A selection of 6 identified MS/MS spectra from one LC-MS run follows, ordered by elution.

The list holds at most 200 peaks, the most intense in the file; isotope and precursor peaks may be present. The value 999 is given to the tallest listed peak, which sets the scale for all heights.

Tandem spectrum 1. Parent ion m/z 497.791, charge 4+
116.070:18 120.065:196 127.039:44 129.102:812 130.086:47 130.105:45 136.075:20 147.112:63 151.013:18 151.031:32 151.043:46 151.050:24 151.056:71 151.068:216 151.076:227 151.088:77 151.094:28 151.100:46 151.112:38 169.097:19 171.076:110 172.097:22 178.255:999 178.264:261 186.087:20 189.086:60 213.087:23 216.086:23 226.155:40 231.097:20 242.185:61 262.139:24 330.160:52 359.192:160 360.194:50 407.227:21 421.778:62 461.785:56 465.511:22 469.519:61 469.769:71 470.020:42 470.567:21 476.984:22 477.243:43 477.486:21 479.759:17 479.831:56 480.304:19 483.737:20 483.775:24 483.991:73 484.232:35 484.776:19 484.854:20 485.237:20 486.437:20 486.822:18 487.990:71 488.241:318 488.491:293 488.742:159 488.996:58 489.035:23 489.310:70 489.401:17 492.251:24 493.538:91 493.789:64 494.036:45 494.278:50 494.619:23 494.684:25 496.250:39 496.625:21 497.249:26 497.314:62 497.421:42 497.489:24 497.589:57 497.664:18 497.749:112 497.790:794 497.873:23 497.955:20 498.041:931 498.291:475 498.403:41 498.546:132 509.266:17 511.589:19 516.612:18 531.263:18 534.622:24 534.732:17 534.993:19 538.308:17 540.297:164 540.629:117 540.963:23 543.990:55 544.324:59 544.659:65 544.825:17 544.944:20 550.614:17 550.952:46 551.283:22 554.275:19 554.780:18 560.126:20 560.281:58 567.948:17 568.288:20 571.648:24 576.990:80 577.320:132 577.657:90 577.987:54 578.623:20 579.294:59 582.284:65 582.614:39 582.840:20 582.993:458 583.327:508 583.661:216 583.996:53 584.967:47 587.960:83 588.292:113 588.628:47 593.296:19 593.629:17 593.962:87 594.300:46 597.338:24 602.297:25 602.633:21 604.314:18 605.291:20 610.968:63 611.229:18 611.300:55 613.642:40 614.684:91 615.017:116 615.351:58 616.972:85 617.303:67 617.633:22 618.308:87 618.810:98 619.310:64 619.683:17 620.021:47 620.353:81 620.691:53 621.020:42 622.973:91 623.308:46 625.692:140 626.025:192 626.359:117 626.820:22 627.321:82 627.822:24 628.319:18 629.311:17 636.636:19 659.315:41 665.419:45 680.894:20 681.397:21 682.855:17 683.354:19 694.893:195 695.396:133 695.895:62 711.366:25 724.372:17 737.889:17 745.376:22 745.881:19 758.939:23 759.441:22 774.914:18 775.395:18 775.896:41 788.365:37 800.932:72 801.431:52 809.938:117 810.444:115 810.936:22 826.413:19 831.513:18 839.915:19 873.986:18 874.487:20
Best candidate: LKKAYRKLAKEYHPDK (confident, 99%)
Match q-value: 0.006
Explained peaks: y(1)-H2O = 129.102 | y(1)-NH3 = 130.086 | y(1)-H2O isotope = 130.105 | immonium Y = 136.075 | y(1) = 147.112 | b(2) = 242.185 | y(2) = 262.139 | y(5)++ = 330.160 | y(3) = 359.192 | y(3) isotope = 360.194 | y(15)++++ = 469.519 | y(15)++++ isotope = 469.769 | y(15)++++ 2nd isotope = 470.020 | p-NH3++++ = 493.538 | p-NH3++++ isotope = 493.789 | p-NH3++++ 2nd isotope = 494.036 | p++++ = 497.790 | p++++ isotope = 498.041 | p++++ 2nd isotope = 498.291 | p++++ 3rd isotope = 498.546 | y(12)+++ = 516.612 | y(13)+++ = 540.297 | y(13)+++ isotope = 540.629 | y(13)+++ 2nd isotope = 540.963 | b(13)+++ = 543.990 | b(13)+++ isotope = 544.324 | b(13)+++ 2nd isotope = 544.659 | y(14)+++ = 582.993 | y(14)+++ isotope = 583.327 | y(14)+++ 2nd isotope = 583.661 | y(14)+++ 3rd isotope = 583.996 | b(15)+++ = 614.684 | b(15)+++ isotope = 615.017 | b(15)+++ 2nd isotope = 615.351 | y(15)+++ = 625.692 | y(15)+++ isotope = 626.025 | y(15)+++ 2nd isotope = 626.359 | y(5) = 659.315 | b(11)++ = 665.419 | y(13)-H2O++ = 800.932 | y(13)-H2O++ isotope = 801.431 | y(13)++ = 809.938 | y(13)++ isotope = 810.444 | y(14)++ = 873.986 | y(14)++ isotope = 874.487

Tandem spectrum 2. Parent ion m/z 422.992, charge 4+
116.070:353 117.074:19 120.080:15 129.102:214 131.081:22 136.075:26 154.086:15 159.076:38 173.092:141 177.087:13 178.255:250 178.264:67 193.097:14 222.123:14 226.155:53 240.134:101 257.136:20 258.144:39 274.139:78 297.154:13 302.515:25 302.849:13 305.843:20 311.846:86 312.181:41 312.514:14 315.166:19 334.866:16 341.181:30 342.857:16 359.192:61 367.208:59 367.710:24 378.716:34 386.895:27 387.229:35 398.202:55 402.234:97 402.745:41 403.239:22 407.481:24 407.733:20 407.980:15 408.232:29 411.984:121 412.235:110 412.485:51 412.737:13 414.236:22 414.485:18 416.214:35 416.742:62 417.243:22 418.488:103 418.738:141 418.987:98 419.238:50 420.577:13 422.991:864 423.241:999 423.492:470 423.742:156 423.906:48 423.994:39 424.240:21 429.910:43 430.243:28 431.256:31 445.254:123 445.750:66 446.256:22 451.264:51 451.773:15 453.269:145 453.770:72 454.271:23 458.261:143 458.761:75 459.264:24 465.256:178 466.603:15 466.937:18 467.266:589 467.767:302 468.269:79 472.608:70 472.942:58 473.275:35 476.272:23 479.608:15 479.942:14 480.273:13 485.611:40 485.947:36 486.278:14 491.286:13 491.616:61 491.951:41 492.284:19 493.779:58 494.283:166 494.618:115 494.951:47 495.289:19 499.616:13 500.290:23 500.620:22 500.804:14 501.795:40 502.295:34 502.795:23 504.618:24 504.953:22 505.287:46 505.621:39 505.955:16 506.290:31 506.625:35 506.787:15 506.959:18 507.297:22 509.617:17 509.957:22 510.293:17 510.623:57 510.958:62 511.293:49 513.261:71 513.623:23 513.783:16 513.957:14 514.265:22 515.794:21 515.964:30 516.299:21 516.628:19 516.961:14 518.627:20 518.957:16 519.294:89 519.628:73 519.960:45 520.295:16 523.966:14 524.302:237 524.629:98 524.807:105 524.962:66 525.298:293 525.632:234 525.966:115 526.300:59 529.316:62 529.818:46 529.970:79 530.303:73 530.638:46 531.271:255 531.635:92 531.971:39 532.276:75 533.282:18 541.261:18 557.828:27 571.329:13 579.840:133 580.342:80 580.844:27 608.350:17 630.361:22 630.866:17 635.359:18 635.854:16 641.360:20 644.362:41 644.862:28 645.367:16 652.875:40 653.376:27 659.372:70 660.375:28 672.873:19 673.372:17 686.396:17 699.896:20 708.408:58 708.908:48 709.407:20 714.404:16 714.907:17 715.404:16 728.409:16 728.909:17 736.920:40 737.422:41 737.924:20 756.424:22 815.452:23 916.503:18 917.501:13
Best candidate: TGYRVRVTPKEKTGP (confident, 99%)
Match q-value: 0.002
Explained peaks: y(1) = 116.070 | y(1) isotope = 117.074 | a(2) = 131.081 | immonium Y = 136.075 | b(2) = 159.076 | y(2) = 173.092 | internal PK = 226.155 | internal KE-H2O = 240.134 | y(5)-H2O++ = 257.136 | internal KE = 258.144 | y(3) = 274.139 | b(8)+++ = 311.846 | b(8)+++ isotope = 312.181 | b(8)+++ 2nd isotope = 312.514 | internal EKT-H2O = 341.181 | internal EKT = 359.192 | b(6)++ = 367.208 | b(6)++ isotope = 367.710 | y(7)++ = 378.716 | b(10)+++ = 386.895 | b(10)+++ isotope = 387.229 | y(4) = 402.234 | y(4) isotope = 403.239 | b(7)-H2O++ = 407.733 | b(7)-NH3++ = 408.232 | internal EKTG = 416.214 | b(7)++ = 416.742 | b(7)++ isotope = 417.243 | p-H2O++++ = 418.488 | p-NH3++++ = 418.738 | p-NH3++++ isotope = 418.987 | internal YRV = 419.238 | p++++ = 422.991 | p++++ isotope = 423.241 | p++++ 2nd isotope = 423.492 | p++++ 3rd isotope = 423.742 | b(11)+++ = 429.910 | b(11)+++ isotope = 430.243 | b(8)-H2O++ = 458.261 | b(8)-H2O++ isotope = 458.761 | b(8)-H2O++ 2nd isotope = 459.264 | b(8)++ = 467.266 | b(8)++ isotope = 467.767 | b(8)++ 2nd isotope = 468.269 | b(12)+++ = 472.608 | b(12)+++ isotope = 472.942 | b(12)+++ 2nd isotope = 473.275 | y(13)+++ = 510.958 | y(13)+++ isotope = 511.293 | y(5)-H2O = 513.261 | b(9)++ = 515.794 | b(9)++ isotope = 516.299 | b(14)+++ = 525.298 | b(14)+++ isotope = 525.632 | b(14)+++ 2nd isotope = 525.966 | b(14)+++ 3rd isotope = 526.300 | y(14)+++ = 529.970 | y(14)+++ isotope = 530.303 | y(14)+++ 2nd isotope = 530.638 | y(5) = 531.271 | y(5) isotope = 532.276 | y(5) 2nd isotope = 533.282 | b(10)-NH3++ = 571.329 | b(10)++ = 579.840 | b(10)++ isotope = 580.342 | b(10)++ 2nd isotope = 580.844 | b(11)-H2O++ = 635.359 | y(6)-H2O = 641.360 | b(11)++ = 644.362 | b(11)++ isotope = 644.862 | b(11)++ 2nd isotope = 645.367 | y(6) = 659.372 | y(6) isotope = 660.375 | b(12)-NH3++ = 699.896 | b(12)++ = 708.408 | b(12)++ isotope = 708.908 | b(12)++ 2nd isotope = 709.407 | y(7) = 756.424 | b(7)-NH3 = 815.452 | b(8)-NH3 = 916.503 | b(8)-NH3 isotope = 917.501

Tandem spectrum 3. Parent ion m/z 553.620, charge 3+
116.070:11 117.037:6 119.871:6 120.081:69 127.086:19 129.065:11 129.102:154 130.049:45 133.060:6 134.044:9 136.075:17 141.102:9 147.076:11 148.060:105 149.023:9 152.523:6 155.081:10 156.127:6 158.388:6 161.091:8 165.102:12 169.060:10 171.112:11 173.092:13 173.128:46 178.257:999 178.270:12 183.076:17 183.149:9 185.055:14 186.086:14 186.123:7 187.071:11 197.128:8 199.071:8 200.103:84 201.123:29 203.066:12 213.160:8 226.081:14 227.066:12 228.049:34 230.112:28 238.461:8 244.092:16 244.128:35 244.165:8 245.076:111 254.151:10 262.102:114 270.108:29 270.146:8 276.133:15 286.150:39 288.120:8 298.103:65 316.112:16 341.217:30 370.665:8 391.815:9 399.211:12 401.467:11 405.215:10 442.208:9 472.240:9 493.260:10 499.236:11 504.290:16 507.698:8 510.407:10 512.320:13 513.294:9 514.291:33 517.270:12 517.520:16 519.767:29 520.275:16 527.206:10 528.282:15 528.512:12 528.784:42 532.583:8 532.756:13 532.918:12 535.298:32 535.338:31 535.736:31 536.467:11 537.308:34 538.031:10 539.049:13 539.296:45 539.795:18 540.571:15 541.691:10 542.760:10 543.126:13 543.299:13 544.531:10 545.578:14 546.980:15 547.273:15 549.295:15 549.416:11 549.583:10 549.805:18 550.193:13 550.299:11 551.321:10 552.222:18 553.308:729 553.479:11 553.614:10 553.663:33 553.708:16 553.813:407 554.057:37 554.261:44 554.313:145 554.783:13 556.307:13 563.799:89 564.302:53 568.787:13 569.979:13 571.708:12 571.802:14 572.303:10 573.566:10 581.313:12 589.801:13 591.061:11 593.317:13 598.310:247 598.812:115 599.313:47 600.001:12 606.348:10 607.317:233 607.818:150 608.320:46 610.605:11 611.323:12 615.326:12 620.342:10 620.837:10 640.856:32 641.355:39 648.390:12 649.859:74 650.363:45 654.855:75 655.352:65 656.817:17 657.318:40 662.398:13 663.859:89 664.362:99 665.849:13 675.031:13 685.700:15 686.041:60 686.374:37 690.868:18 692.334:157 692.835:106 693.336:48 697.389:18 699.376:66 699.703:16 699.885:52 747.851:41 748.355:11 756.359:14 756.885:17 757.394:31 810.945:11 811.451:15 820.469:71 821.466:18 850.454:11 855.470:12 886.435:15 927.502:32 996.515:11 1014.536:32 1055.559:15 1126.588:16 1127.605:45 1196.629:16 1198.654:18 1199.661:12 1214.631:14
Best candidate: AQKIRSGENAASLANE (fairly confident, 90%)
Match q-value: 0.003
Explained peaks: y(1)-H2O = 130.049 | y(1) = 148.060 | b(2)-NH3 = 183.076 | b(2) = 200.103 | internal AAS = 230.112 | y(2)-H2O = 244.092 | y(2)-NH3 = 245.076 | y(2) = 262.102 | y(3)-NH3 = 316.112 | b(10)-NH3++ = 519.767 | b(10)++ = 528.282 | b(11)++ = 563.799 | b(11)++ isotope = 564.302 | b(12)-H2O++ = 598.310 | b(12)-H2O++ isotope = 598.812 | b(12)-H2O++ 2nd isotope = 599.313 | b(12)++ = 607.317 | b(12)++ isotope = 607.818 | b(12)++ 2nd isotope = 608.320 | b(13)-H2O++ = 654.855 | b(13)-H2O++ isotope = 655.352 | y(7)-H2O = 657.318 | b(13)++ = 663.859 | b(13)++ isotope = 664.362 | b(14)-NH3++ = 690.868 | b(14)++ = 699.376 | b(10) = 1055.559 | b(11) = 1126.588

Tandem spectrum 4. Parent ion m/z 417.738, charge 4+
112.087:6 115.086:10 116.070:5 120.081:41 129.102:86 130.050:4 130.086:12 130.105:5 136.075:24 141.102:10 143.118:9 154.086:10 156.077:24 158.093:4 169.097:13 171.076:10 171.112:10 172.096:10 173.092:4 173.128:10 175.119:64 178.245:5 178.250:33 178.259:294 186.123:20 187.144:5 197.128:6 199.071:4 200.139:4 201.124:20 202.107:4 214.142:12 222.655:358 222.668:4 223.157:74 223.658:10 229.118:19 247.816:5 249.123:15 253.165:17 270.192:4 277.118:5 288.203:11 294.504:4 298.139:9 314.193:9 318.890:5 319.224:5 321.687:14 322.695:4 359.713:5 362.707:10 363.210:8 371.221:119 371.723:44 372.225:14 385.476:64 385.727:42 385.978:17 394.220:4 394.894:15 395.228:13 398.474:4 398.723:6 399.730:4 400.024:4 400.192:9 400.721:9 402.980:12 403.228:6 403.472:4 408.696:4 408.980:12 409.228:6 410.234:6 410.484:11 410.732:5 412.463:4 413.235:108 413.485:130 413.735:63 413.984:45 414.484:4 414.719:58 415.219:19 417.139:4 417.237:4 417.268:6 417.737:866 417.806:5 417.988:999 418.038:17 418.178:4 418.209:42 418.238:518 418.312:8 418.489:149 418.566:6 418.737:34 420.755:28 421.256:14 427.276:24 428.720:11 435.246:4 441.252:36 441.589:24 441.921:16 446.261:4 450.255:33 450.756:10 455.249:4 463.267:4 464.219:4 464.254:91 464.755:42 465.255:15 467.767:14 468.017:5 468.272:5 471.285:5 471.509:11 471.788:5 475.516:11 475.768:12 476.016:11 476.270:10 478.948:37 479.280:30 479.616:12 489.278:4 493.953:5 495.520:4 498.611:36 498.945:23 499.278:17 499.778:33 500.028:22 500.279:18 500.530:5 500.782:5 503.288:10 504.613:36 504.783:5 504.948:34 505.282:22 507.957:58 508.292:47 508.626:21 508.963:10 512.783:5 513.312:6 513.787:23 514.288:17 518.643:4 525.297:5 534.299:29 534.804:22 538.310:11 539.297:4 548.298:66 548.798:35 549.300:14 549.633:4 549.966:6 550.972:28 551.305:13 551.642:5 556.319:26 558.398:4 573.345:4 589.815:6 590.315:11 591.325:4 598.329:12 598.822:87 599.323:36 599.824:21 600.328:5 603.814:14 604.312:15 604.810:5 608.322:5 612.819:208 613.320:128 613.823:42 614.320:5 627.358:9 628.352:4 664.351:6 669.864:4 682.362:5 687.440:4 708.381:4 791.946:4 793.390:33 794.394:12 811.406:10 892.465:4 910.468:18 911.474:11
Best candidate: ESIRRGEVPAELRR (confident, 99%)
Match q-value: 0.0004
Explained peaks: immonium R-NH3 = 112.087 | internal PA-CO = 141.102 | y(1)-NH3 = 158.093 | internal PA = 169.097 | internal SI-CO = 173.128 | y(1) = 175.119 | internal VP = 197.128 | b(2)-H2O = 199.071 | internal SI = 201.124 | y(3)-NH3++ = 214.142 | y(3)++ = 222.655 | y(3)++ isotope = 223.157 | y(3)++ 2nd isotope = 223.658 | internal EV = 229.118 | y(6)+++ = 247.816 | internal IR = 270.192 | internal PAE = 298.139 | y(2)-NH3 = 314.193 | b(5)++ = 321.687 | y(5)++ = 322.695 | y(6)-NH3++ = 362.707 | y(6)-NH3++ isotope = 363.210 | y(6)++ = 371.221 | y(6)++ isotope = 371.723 | y(6)++ 2nd isotope = 372.225 | y(13)++++ = 385.476 | y(13)++++ isotope = 385.727 | y(13)++++ 2nd isotope = 385.978 | y(10)+++ = 394.894 | y(10)+++ isotope = 395.228 | p-H2O++++ = 413.235 | p-NH3++++ = 413.485 | p-NH3++++ isotope = 413.735 | p-NH3++++ 2nd isotope = 413.984 | b(7)++ = 414.719 | b(7)++ isotope = 415.219 | p++++ = 417.737 | p++++ isotope = 417.988 | y(7)++ = 420.755 | y(7)++ isotope = 421.256 | y(3)-NH3 = 427.276 | b(8)-H2O++ = 455.249 | b(8)++ = 464.254 | b(8)++ isotope = 464.755 | b(8)++ 2nd isotope = 465.255 | b(13)+++ = 498.611 | b(13)+++ isotope = 498.945 | b(13)+++ 2nd isotope = 499.278 | y(9)-H2O++ = 504.783 | b(9)++ = 512.783 | y(9)++ = 513.787 | y(9)++ isotope = 514.288 | b(10)-H2O++ = 539.297 | b(10)++ = 548.298 | b(10)++ isotope = 548.798 | b(10)++ 2nd isotope = 549.300 | y(4)-NH3 = 556.319 | y(4) = 573.345 | b(11)-H2O++ = 603.814 | b(11)-NH3++ = 604.312 | b(11)-NH3++ isotope = 604.810 | b(11)++ = 612.819 | b(11)++ isotope = 613.320 | b(11)++ 2nd isotope = 613.823 | b(11)++ 3rd isotope = 614.320 | y(5)-NH3 = 627.358 | b(6)-NH3 = 682.362 | b(7)-NH3 = 811.406 | b(8)-NH3 = 910.468 | b(8)-NH3 isotope = 911.474

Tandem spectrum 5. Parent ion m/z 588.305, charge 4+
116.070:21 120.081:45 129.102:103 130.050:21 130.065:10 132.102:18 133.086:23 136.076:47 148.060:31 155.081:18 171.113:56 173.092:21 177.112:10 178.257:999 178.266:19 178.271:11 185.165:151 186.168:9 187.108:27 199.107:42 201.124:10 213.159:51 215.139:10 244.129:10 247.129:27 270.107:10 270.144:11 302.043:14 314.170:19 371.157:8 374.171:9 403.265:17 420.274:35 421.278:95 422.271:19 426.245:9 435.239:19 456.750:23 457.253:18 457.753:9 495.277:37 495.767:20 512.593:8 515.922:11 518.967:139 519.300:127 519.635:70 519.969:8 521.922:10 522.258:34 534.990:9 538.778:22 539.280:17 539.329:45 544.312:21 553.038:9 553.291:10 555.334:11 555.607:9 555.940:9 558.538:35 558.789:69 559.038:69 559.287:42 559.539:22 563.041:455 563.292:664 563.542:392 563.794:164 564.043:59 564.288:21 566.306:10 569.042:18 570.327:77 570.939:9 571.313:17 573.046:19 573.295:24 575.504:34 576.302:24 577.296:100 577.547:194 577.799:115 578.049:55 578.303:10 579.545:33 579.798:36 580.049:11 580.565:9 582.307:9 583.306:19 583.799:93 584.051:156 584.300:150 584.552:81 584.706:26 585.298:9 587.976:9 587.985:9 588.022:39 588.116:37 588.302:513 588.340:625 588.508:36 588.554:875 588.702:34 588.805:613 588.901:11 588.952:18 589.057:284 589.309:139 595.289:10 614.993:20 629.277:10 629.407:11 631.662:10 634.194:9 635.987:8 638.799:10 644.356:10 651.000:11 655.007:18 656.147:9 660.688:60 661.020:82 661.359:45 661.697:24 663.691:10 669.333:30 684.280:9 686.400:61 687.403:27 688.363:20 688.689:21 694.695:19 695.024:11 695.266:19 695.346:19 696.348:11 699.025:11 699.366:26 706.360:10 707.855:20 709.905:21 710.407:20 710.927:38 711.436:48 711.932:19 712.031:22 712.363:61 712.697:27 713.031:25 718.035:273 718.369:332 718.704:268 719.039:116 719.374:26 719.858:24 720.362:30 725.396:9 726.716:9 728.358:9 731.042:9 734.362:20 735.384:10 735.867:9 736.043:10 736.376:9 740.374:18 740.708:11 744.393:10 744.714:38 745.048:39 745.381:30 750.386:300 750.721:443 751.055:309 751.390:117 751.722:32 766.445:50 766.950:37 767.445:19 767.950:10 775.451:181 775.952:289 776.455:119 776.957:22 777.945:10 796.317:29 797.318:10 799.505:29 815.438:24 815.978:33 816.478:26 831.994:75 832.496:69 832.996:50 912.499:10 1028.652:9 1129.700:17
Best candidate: TPGDFYDRRTTKPEFLRPGP (confident, 99%)
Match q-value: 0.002
Explained peaks: y(1) = 116.070 | immonium F = 120.081 | immonium Y = 136.076 | y(2)-H2O = 155.081 | a(2) = 171.113 | y(2) = 173.092 | b(2) = 199.107 | internal PGD = 270.107 | y(3) = 270.144 | b(4) = 371.157 | internal PEF = 374.171 | y(4) = 426.245 | y(8)++ = 456.750 | y(8)++ isotope = 457.253 | y(8)++ 2nd isotope = 457.753 | b(13)+++ = 512.593 | y(13)+++ = 518.967 | y(13)+++ isotope = 519.300 | y(13)+++ 2nd isotope = 519.635 | y(13)+++ 3rd isotope = 519.969 | y(18)++++ = 538.778 | y(5) = 539.329 | b(14)+++ = 555.607 | b(14)+++ isotope = 555.940 | y(19)++++ = 563.041 | y(19)++++ isotope = 563.292 | y(19)++++ 2nd isotope = 563.542 | y(19)++++ 3rd isotope = 563.794 | p-H2O++++ = 583.799 | p-NH3++++ = 584.051 | p-NH3++++ isotope = 584.300 | p-NH3++++ 2nd isotope = 584.552 | p++++ = 588.302 | p++++ isotope = 588.554 | p++++ 2nd isotope = 588.805 | p++++ 3rd isotope = 589.057 | y(16)+++ = 660.688 | y(16)+++ isotope = 661.020 | y(16)+++ 2nd isotope = 661.359 | y(16)+++ 3rd isotope = 661.697 | y(6) = 686.400 | y(6) isotope = 687.403 | internal PGDFYD = 695.266 | y(17)+++ = 699.025 | y(17)+++ isotope = 699.366 | y(18)+++ = 718.035 | y(18)+++ isotope = 718.369 | y(18)+++ 2nd isotope = 718.704 | y(18)+++ 3rd isotope = 719.039 | b(12)++ = 719.858 | b(12)++ isotope = 720.362 | y(19)+++ = 750.386 | y(19)+++ isotope = 750.721 | y(19)+++ 2nd isotope = 751.055 | y(19)+++ 3rd isotope = 751.390 | y(13)++ = 777.945 | b(7) = 796.317 | b(7) isotope = 797.318 | y(7) = 815.438 | y(8) = 912.499

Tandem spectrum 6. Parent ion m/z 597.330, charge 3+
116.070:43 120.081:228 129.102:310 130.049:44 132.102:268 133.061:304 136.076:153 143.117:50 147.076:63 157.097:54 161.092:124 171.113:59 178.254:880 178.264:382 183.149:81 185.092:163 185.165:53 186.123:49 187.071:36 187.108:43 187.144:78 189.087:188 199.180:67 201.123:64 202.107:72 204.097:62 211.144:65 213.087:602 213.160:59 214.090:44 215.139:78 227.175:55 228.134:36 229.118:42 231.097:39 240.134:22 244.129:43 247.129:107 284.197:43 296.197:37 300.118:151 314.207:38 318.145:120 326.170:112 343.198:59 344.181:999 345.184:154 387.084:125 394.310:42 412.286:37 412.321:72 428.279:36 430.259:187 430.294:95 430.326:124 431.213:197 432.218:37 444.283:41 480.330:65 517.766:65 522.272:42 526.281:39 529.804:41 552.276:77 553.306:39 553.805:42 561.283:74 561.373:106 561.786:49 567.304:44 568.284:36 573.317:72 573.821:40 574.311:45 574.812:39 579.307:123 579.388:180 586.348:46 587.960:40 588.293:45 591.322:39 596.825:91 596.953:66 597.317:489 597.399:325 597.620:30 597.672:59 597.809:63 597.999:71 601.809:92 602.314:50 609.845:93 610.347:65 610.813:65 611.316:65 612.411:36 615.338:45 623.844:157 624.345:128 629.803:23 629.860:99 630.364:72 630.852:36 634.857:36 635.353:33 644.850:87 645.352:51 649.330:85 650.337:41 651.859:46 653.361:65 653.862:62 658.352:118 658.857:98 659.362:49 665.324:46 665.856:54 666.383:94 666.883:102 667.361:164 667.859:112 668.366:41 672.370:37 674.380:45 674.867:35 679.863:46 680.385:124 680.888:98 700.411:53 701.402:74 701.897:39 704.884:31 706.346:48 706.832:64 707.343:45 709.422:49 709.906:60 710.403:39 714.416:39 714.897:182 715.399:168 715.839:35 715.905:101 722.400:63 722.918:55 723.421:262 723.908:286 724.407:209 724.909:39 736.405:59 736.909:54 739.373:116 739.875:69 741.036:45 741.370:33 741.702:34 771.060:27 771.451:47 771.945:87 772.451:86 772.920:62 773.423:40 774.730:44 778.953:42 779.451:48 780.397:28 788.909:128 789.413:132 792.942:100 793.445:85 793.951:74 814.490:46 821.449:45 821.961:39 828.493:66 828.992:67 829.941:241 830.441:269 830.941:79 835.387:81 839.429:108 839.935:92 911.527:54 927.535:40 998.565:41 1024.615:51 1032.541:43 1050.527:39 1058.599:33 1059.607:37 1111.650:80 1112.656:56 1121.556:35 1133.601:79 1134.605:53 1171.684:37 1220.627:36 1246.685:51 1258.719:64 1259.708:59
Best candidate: TSFGKQGEKAVLLSPDL (confident, 99%)
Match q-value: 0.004
Explained peaks: immonium F = 120.081 | y(1) = 132.102 | a(2) = 161.092 | b(2) = 189.087 | y(2)-H2O = 229.118 | y(2) = 247.129 | internal AVL = 284.197 | internal LLS-H2O = 296.197 | internal SPD = 300.118 | internal LLS = 314.207 | b(3)-H2O = 318.145 | y(3)-H2O = 326.170 | y(3) = 344.181 | y(3) isotope = 345.184 | y(4) = 431.213 | y(4) isotope = 432.218 | b(10)++ = 517.766 | y(5)-H2O = 526.281 | b(11)++ = 567.304 | p-H2O+++ = 591.322 | b(12)++ = 623.844 | b(12)++ isotope = 624.345 | b(6) = 649.330 | b(6) isotope = 650.337 | b(13)++ = 680.385 | b(13)++ isotope = 680.888 | b(7) = 706.346 | b(14)-H2O++ = 714.897 | b(14)-H2O++ isotope = 715.399 | b(14)-H2O++ 2nd isotope = 715.905 | b(16)++ = 829.941 | b(16)++ isotope = 830.441 | b(16)++ 2nd isotope = 830.941 | b(8) = 835.387 | b(11) = 1133.601 | b(11) isotope = 1134.605 | b(12) = 1246.685

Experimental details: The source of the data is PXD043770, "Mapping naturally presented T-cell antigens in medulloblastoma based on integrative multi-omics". Derived from Homo sapiens. Immunopeptidomics atlas of medulloblastoma: HLA class I and class II peptides were immunoprecipitated from tumors of patients and sequenced by LC-MS/MS to find tumor-associated antigens, compared against a benign immunopeptidome database and integrated with transcriptomic and epigenetic data. Each tumor gives HLA class I and, for some, class II eluates, often with repeated injections. The sample: material: brain tumor tissue; clinical group: medulloblastoma; extract: HLA class II immunoprecipitation (Tü39 and L243). Keep in mind that nobody digested this sample with a protease before measuring it. Mass spectrometer Orbitrap Fusion Lumos, fragmentation HCD.